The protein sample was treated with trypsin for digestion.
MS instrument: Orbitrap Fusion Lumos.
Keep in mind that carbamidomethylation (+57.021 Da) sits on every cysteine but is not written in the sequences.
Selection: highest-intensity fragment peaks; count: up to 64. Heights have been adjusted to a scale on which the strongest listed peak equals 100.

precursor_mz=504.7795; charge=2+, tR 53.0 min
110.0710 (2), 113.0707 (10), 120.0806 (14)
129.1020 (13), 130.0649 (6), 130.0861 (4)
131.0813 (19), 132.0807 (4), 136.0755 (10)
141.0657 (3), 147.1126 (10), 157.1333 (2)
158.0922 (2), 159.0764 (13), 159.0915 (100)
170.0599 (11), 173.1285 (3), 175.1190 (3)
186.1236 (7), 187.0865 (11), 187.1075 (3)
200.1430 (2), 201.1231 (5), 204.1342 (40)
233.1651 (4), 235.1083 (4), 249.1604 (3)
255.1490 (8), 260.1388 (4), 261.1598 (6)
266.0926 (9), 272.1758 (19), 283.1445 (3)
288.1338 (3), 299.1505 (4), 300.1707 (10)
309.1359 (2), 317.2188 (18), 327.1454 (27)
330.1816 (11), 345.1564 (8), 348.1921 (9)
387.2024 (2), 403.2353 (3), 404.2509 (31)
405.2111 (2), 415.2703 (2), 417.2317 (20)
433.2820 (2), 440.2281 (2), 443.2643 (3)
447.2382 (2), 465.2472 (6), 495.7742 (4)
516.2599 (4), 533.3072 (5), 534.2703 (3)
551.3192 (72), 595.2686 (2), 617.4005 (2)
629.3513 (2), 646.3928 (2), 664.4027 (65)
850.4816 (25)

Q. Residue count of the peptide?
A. Number of residues: 9.

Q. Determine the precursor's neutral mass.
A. It is 1007.544 Da, since (m/z − 1.00728) × 2 gives that value.

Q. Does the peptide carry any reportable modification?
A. The answer is no.

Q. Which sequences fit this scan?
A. GTWLFSIGK
Est. probability: 99%

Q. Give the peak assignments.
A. 120.0806: imm. F, 129.1020: y1-H2O, 130.0861: y1-NH3, 131.0813: a2, 141.0657: b2-H2O, 147.1126: y1, 159.0764: b2, 159.0915: imm. W, 173.1285: int SI-CO, 186.1236: y2-H2O, 187.1075: y2-NH3, 201.1231: int SI, 204.1342: y2, 233.1651: int LF-CO, 235.1083: int FS, 260.1388: int TW-CO, 261.1598: int LF, 272.1758: int WL-CO, 288.1338: int TW, 300.1707: int WL, 317.2188: y3, 327.1454: b3-H2O, 330.1816: int LFS-H2O, 345.1564: b3, 348.1921: int LFS, 404.2509: y4, 405.2111: int FSIG, 417.2317: y7-NH3^2+, 440.2281: b4-H2O, 447.2382: int WLF, 495.7742: prec-H2O^2+, 533.3072: y5-H2O, 534.2703: int WLFS, 551.3192: y5, 646.3928: y6-H2O, 664.4027: y6, 850.4816: y7

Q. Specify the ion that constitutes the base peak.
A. It is imm. W at m/z 159.0915: the immonium ion of tryptophan.

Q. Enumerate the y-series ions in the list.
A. y1, y2, y3, y4, y5, y6 and y7.